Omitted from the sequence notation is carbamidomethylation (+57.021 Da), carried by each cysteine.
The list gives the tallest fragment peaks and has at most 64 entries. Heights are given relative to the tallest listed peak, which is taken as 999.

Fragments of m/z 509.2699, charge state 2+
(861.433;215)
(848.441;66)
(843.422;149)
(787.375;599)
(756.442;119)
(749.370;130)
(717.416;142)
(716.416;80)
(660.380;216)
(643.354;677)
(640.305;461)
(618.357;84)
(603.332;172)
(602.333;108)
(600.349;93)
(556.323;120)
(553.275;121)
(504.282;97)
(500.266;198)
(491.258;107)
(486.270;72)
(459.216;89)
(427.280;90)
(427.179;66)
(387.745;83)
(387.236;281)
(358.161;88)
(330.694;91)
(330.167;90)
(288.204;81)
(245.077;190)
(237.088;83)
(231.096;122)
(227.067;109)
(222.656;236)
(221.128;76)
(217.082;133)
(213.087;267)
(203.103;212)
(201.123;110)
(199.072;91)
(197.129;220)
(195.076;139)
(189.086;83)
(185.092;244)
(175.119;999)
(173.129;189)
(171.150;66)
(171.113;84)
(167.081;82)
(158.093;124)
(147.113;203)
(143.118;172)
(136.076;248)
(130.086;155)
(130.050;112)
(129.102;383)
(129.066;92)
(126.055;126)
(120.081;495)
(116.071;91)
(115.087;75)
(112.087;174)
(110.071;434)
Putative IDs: {"ISEDERLR": 0.35, "ELSEDIRR": 0.15}
Different peptides fit this precursor.
Neutral mass: 1016.525 Da
Peak assignments for the first candidate:
y1	175.119
y2	288.204
b2	201.123
b3	330.167
b7	843.422
y1-NH3	158.093
y3-NH3	427.280
y4-NH3	556.323
b4-H2O	427.179
a2	173.129
prec-H2O²⁺	500.266
R-NH3 immonium	112.087

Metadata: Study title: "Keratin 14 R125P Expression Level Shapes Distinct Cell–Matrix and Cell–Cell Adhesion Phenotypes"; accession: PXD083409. Organism(s): Homo sapiens. Experimental condition: material: integrin adhesion complexes from keratinocytes; time: 72 h culture; extract: DTBP-crosslinked integrin adhesion complex isolation, in-gel trypsin digestion. Digest: trypsin. Analysis was carried out on Q Exactive HF.